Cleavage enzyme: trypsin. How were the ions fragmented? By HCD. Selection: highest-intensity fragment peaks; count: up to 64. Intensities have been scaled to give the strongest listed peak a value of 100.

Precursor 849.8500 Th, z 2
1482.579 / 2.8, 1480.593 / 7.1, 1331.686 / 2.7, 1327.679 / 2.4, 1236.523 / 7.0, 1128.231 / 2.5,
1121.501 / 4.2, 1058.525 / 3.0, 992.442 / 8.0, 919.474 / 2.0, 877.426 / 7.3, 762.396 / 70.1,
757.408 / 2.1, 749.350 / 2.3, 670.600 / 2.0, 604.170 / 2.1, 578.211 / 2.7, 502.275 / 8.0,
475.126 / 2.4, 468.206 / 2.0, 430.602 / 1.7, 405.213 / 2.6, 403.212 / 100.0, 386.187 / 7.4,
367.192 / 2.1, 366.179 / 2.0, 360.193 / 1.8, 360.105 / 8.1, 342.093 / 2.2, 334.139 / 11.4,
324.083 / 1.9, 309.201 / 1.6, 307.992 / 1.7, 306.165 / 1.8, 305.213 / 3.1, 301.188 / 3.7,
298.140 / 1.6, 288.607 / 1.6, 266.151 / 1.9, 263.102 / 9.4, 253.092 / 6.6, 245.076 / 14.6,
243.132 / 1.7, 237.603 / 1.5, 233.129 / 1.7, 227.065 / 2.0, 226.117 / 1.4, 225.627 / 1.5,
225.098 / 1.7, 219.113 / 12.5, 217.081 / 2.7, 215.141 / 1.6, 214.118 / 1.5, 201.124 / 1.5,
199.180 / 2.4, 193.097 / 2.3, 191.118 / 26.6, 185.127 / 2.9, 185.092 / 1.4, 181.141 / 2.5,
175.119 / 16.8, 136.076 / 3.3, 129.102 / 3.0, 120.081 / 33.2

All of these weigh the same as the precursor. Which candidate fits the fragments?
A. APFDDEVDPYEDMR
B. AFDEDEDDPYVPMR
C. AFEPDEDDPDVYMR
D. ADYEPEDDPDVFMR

B, that is, AFDEDEDDPYVPMR. b and y ions matched in the spectrum: 2 for A, 13 for B, 4 for C and 2 for D.

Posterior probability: 0.99
Peaks accounted for: 120.081 immonium F; 136.076 immonium Y; 175.119 y1; 191.118 a2; 217.081 int(DE-CO); 219.113 b2; 227.065 int(DE-H2O); 245.076 int(DE); 263.102 int(FD); 306.165 y2; 334.139 b3; 342.093 int(DED-H2O); 360.105 int(DED); 360.193 int(PYV); 386.187 y3-NH3; 403.212 y3; 502.275 y4; 578.211 b5; 762.396 y6; 877.426 y7; 992.442 y8; 1121.501 y9; 1236.523 y10; 1480.593 y12